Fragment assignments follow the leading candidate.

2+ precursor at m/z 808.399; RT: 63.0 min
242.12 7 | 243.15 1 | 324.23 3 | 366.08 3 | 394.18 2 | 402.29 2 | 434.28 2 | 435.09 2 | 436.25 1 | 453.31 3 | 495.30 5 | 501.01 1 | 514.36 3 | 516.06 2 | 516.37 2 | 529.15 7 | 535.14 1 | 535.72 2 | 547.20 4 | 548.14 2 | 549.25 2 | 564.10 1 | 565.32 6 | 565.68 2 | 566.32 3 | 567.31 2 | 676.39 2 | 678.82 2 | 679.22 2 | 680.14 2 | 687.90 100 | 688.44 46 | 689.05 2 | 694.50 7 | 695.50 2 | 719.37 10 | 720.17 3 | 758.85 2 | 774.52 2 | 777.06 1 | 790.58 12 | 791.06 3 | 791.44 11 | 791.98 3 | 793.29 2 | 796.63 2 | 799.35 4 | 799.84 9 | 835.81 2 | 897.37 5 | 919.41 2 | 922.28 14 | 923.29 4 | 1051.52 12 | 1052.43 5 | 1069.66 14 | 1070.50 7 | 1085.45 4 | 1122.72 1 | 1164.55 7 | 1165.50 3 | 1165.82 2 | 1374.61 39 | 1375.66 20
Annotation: 394.18 is y3; 495.30 is y4; 922.28 is y8; 1051.52 is y9; 1164.55 is y10; 1374.61 is y12; 687.90 is y12++; 242.12 is b2; 565.32 is b5; 694.50 is b6; 434.28 is b4-H2O; 547.20 is b5-H2O; 676.39 is b6-H2O; 790.58 is b7-H2O; 799.35 is prec-H2O++; 548.14 is b5-H2O isotope; 695.50 is b6 isotope; 923.29 is y8 isotope; 1052.43 is y9 isotope; 1165.50 is y10 isotope; 1375.66 is y12 isotope
Possible sequences:
- LQPLLENPSETSC(cam)K (probable)
Modifications: carbamidomethylation on C13
Theoretical neutral mass: 1614.7923 Da
Share of listed intensity explained: 59%
Taxon: Prymnesium parvum
Measured neutral mass: 1614.783 Da
Residues whose order the peaks leave open: L1-Q2, P3-L4, N7-E10, S12-K14

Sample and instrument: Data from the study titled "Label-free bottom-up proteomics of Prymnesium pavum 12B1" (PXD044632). The sample under study is from Prymnesium parvum. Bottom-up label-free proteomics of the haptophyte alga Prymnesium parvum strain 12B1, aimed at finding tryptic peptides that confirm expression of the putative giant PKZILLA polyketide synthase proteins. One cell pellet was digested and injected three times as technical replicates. Lyophilized cells lysed in urea/SDS buffer, sonicated, reduced (DTT), alkylated (IAA), trypsin digested; nanoLC C18 (150 mm) 183-min gradient, Orbitrap Fusion positive mode, data-dependent HCD with ion-trap MS2. Conditions of this sample: strain: 12B1; material: lyophilized cell pellet; extract: tryptic peptides (urea/SDS lysate). The digesting enzyme was trypsin. Mass spectrometer Orbitrap Fusion, fragmentation CID. Expect fragment mass errors of up to 0.5 m/z.